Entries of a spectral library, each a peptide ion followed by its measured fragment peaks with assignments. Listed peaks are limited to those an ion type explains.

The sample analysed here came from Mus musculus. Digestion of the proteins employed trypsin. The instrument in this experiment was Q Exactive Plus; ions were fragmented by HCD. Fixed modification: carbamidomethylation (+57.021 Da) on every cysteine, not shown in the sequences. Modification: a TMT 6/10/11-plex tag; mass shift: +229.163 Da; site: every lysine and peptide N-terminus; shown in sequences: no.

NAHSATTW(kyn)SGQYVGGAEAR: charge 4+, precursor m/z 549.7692
101.071	6.8 = imm Q
110.071	12.8 = imm H
112.087	3.3 = imm R-17
136.075	100.0 = imm Y
145.060	6.0 = internal SG
158.092	13.0 = y1-17
173.091	2.7 = internal AT
175.118	23.6 = y1
185.092	3.4 = internal TT-18
186.087	12.7 = internal GQ
201.086	6.6 = internal AE
203.102	3.1 = internal TT
229.128	7.6 = y2-17
230.169	5.1 = cleaved tag
246.155	40.9 = y2
273.118	3.2 = internal SGQ
276.657	20.2 = b3^2
292.128	4.1 = internal TW(kyn)
311.168	16.9 = b4-18^2
315.128	4.6 = internal GGAE
320.173	26.9 = b4^2
344.212	5.8 = b1
346.686	19.4 = b5-18^2
355.692	16.2 = b5^2
358.170	3.6 = y3-17
375.196	5.6 = y3
387.254	4.7 = a2
397.210	31.9 = b6-18^2
406.215	15.8 = b6^2
415.248	20.2 = b2
447.734	15.1 = b7-18^2
456.739	13.1 = b7^2
503.255	18.2 = y5
524.312	4.3 = a3
542.770	5.1 = b8-18^2
543.251	3.8 = y6-17
551.775	15.4 = b8^2
552.308	17.8 = b3
560.276	99.3 = y6
586.285	9.9 = b9-18^2
595.290	3.9 = b9^2
614.798	3.7 = b10-18^2
623.808	5.9 = b10^2
639.339	10.4 = b4
659.344	29.8 = y7
687.830	6.4 = b11^2
688.332	7.4 = b11^2+i
692.362	3.0 = b5-18
710.374	9.4 = b5
793.408	2.6 = b6-18
811.420	7.8 = b6
822.407	13.7 = y8
894.458	4.3 = b7-18
912.468	4.0 = b7
Confidence: probable

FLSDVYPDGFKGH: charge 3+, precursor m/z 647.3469
110.071	22.5 = imm H
120.081	9.7 = imm F
136.075	86.9 = imm Y
156.076	31.0 = y1
185.092	3.6 = internal PD-28
195.087	4.3 = y2-18
213.086	5.6 = internal PD
213.098	14.7 = y2
230.169	45.1 = cleaved tag
270.107	5.9 = internal PDG
285.681	3.8 = y3^2
349.242	5.1 = a1
359.214	2.7 = y4^2
377.237	15.6 = b1
387.725	12.4 = y5^2
415.284	3.2 = internal KG
445.238	3.6 = y6^2
462.327	1.8 = a2
484.759	2.4 = y7-18^2
485.262	2.5 = y7-18^2+i
490.321	9.4 = b2
493.765	13.4 = y7^2
559.343	2.7 = b3-18
562.353	5.3 = internal GFK
570.354	8.6 = y3
577.352	5.4 = b3
619.375	3.8 = internal GFKG
674.371	1.9 = b4-18
677.380	1.6 = internal DGFK
692.379	100.0 = b4
717.425	1.7 = y4
763.453	3.6 = a5
774.441	14.4 = y5
791.447	28.9 = b5
831.456	3.8 = internal PDGFKG
889.469	5.1 = y6
926.515	3.8 = a6
954.508	7.2 = b6
968.509	1.0 = y7-18
986.521	13.4 = y7
1166.583	1.0 = b8
1167.590	1.4 = b8+i
Confidence: confident

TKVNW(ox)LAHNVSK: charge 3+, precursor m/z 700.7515
110.071	65.8 = imm H
230.169	100.0 = cleaved tag
323.146	2.9 = internal AHN
331.216	3.2 = b1
351.177	4.1 = internal HNV
376.274	19.1 = y1
407.241	11.8 = y5^2
442.761	3.9 = y6^2
451.296	25.0 = b4^2
463.306	44.3 = y2
552.333	39.8 = b5^2
562.374	22.9 = y3
608.874	20.6 = b6^2
609.375	27.3 = b6^2+i
644.393	17.8 = b7^2
644.894	19.6 = b7^2+i
676.416	30.4 = y4
695.079	19.0 = precursor-17^3
769.939	10.2 = b9^2
770.442	12.8 = b9^2+i
813.468	12.1 = y5
884.506	8.6 = y6
901.585	17.5 = b4
1287.771	5.3 = b7
Confidence: probable

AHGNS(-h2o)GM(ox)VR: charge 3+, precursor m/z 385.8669
110.071	44.3 = imm H
112.087	1.9 = imm R-17
158.092	6.7 = y1-17
175.118	22.4 = y1
219.636	100.0 = b2^2
230.169	32.1 = cleaved tag
248.146	15.9 = b3^2
257.160	7.0 = y2-17
273.211	13.6 = a1
274.186	10.5 = y2
296.163	2.6 = b4-18^2
301.206	39.9 = b1
305.168	13.5 = b4^2
330.674	1.4 = b5-18^2
339.678	6.3 = b5^2
357.222	2.3 = y3-64
368.189	1.5 = b6^2
410.269	7.4 = a2
414.243	9.0 = y4-64
438.265	11.1 = b2
478.243	2.5 = y4
483.265	47.0 = y5-64
495.286	10.8 = b3
547.263	7.6 = y5
597.308	8.7 = y6-64
654.329	6.1 = y7-64
Confidence: probable